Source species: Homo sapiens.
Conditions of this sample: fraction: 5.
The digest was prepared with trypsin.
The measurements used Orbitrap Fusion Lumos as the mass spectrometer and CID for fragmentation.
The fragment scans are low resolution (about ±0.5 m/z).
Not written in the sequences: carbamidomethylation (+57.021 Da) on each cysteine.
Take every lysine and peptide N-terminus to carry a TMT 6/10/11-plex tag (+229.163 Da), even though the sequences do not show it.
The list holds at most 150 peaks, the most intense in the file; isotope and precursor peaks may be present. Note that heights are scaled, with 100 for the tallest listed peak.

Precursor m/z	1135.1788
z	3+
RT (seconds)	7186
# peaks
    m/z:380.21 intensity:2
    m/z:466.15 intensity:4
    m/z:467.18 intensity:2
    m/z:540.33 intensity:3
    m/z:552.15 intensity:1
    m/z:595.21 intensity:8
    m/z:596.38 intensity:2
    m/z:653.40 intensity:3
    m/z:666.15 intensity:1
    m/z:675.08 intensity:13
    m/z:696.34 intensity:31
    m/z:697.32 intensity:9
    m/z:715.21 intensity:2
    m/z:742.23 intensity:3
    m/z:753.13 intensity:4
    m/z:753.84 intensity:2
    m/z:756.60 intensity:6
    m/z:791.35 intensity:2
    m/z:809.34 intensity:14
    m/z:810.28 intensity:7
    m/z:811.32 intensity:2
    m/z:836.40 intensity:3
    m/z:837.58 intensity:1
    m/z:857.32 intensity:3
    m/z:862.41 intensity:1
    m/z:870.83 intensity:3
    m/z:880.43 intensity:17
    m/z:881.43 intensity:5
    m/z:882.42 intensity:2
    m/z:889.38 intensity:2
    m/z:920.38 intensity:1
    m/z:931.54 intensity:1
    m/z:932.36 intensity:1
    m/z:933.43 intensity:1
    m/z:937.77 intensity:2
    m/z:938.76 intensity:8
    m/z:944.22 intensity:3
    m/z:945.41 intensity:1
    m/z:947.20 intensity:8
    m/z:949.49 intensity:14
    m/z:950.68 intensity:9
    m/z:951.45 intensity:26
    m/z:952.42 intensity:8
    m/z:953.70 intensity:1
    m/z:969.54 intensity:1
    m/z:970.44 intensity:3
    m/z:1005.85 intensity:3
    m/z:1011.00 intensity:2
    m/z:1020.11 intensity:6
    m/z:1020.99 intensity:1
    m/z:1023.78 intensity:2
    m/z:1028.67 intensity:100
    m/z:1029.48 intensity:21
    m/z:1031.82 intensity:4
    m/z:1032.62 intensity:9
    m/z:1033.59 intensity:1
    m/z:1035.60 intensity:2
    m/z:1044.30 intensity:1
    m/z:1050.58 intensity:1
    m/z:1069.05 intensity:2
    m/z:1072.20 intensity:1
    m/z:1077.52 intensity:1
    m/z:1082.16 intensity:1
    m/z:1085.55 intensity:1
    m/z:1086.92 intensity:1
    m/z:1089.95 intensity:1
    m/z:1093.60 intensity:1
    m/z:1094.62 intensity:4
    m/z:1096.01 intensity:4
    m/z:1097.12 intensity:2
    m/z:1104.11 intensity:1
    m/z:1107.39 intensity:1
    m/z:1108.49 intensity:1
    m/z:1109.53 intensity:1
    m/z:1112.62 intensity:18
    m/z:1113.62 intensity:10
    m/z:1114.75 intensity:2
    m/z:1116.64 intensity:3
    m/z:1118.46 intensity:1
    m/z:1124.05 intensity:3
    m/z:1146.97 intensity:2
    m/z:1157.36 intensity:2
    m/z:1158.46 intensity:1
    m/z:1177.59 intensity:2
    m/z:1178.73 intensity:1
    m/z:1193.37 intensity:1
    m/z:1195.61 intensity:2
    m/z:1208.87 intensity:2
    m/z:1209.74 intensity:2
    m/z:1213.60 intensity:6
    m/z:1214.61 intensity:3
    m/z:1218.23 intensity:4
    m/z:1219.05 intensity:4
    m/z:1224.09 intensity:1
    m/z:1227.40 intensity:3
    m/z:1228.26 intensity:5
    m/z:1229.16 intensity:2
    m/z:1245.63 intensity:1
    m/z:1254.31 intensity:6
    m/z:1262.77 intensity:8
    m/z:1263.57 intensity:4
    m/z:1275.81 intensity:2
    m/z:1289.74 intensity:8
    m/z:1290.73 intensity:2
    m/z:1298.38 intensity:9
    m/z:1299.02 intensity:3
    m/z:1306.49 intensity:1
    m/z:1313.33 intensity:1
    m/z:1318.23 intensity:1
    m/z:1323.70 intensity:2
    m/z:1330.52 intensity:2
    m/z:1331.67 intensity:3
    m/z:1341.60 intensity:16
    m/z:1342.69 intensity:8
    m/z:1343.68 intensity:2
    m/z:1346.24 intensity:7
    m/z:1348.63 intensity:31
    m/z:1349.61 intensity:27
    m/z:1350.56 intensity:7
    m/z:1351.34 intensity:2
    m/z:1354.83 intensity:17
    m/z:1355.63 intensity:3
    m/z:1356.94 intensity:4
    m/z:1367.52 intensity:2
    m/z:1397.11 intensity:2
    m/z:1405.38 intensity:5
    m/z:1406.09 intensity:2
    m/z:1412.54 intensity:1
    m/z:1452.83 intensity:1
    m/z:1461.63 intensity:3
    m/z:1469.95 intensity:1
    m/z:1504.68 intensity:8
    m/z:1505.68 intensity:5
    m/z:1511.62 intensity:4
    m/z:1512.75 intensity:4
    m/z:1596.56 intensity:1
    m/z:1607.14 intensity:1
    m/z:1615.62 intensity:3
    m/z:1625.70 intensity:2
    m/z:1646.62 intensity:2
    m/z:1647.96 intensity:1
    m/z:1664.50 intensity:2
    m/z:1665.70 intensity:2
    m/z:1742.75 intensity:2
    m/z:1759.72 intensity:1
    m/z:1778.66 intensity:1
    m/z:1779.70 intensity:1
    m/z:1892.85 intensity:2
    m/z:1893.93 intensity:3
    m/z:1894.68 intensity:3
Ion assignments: y_3 466.15, y_4 595.21, y_5 696.34, y_6 809.34, y_7 880.43, y_8 951.45, y_12 1348.63, y_12++ 675.08, y_13 1511.62, y_13++ 756.60, y_18++ 1096.01, y_20++ 1228.26, b_5 836.40, b_6 949.49, b_7 1112.62, b_8 1213.60, b_9 1341.60, b_10 1504.68, b_13++ 947.20, b_14++ 1028.67, b_19++ 1262.77, b_20++ 1298.38, b_21++ 1354.83, b_22++ 1405.38, y_12-NH3 1331.67, b_7-H2O 1094.62, y_4 iso1 596.38, y_5 iso1 697.32, y_6 iso1 810.28, b_5 iso1 837.58, y_7 iso1 881.43, y_8 iso1 952.42, b_7 iso1 1113.62, b_8 iso1 1214.61, b_9 iso1 1342.69, y_12 iso1 1349.61, b_10 iso1 1505.68
Match: SQEFDIYTQYCNNYPNSVAALTECMR
Conf.: 99%
Modified residues: only the fixed ones; Formula: C143[13C]4H220N37[15N]O49S3; Explained intensity: 62%; Bonds covered: 14 of 25; Source protein: Pleckstrin homology domain-containing family G member 3 (PLEKHG3, A1L390); Location: 174-199; Protein's organism: Homo sapiens; Order taken from the database: S1-D5, C11-N13, P15-V18, C24-R26